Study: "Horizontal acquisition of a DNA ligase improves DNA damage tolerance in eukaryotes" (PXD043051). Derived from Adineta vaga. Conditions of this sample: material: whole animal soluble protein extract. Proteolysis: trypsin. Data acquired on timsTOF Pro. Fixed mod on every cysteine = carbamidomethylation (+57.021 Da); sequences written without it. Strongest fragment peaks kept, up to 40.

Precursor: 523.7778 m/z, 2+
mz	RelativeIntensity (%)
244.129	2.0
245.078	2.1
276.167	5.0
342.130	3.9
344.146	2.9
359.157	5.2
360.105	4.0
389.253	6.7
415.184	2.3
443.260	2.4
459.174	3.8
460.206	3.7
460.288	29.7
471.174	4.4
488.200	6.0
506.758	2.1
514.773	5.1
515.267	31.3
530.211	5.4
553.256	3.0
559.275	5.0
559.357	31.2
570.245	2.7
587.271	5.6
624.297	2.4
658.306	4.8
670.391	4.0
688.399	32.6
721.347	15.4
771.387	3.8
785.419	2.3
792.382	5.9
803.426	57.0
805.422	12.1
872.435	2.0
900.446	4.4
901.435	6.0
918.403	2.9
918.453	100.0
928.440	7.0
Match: KDDEVAITR, probability 0.99
Formula: C43H75N13O17; Mass error: +0.6 ppm; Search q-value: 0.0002; Order not shown by the fragments: none
Fragment ions: 244.129 b2 | 245.078 internal DE | 276.167 y2 | 342.130 b3-NH3 | 344.146 internal DEV | 359.157 b3 | 360.105 internal DDE | 389.253 y3 | 415.184 internal DEVA | 443.260 y4-NH3 | 459.174 internal DDEV | 460.206 a4 | 460.288 y4 | 471.174 b4-NH3 | 488.200 b4 | 514.773 parent-H2O^2+ | 515.267 parent-NH3^2+ | 559.275 a5 | 559.357 y5 | 570.245 b5-NH3 | 587.271 b5 | 658.306 b6 | 670.391 y6-H2O | 688.399 y6 | 771.387 b7 | 785.419 y7-H2O | 803.426 y7 | 872.435 b8 | 900.446 y8-H2O | 901.435 y8-NH3 | 918.453 y8